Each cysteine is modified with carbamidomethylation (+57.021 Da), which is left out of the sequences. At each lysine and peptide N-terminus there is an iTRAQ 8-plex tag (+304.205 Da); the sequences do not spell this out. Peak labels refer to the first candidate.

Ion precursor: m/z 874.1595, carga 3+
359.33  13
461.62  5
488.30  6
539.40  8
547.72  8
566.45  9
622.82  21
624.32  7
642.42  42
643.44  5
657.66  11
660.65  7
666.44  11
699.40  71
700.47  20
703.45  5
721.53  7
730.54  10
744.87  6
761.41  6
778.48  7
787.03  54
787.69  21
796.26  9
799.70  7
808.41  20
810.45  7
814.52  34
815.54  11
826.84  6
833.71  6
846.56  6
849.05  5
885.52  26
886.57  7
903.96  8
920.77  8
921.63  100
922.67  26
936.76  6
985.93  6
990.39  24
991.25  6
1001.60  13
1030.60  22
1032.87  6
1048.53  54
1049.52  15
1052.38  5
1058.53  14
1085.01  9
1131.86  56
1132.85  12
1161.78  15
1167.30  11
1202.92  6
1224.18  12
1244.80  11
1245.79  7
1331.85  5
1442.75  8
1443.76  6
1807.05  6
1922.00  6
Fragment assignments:
ion	m/z
y3	359.33
y4	488.30
y6	642.42
y7	699.40
y8	814.52
y9	885.52
y10	1048.53
y11	1161.78
b5	808.41
b6	921.63
b8²⁺	566.45
b9	1244.80
b10	1331.85
b10²⁺	666.44
b11²⁺	730.54
b12²⁺	787.03
b14	1807.05
b14²⁺	903.96
b16²⁺	990.39
b20²⁺	1167.30
y6-H2O	624.32
y10-H2O	1030.60
b11-H2O²⁺	721.53
b19²⁺ or b8	1131.86
y6 13C	643.44
y7 13C	700.47
y8 13C	815.54
y9 13C	886.57
b6 13C	922.67
y10 13C	1049.52
b9 13C	1245.79
Best hit: TAAFLLPILSQIYADGPGEALR (0.99)
PTMs: only the fixed ones | Formula: C114[13C]7H194N29[15N]O34 | Theoretical neutral mass: 2619.4579 Da | Precursor error: -0.5 ppm | Share of listed intensity explained: 72% | Backbone bonds with an ion: 14 of 21 | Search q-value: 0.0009 | Residues the ladder does not order: T1-L5, P7-I8, P17-G18, L21-R22

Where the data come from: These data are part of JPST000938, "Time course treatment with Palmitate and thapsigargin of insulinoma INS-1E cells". The sample analysed here came from Rattus rattus. Conditions of this sample: material: INS-1E insulinoma cells; strain: INS-1E. Protein digestion was performed with trypsin. Mass spectrometer: LTQ Orbitrap Velos. Fragmentation method: CID. The fragment scans are low resolution (about ±0.5 m/z).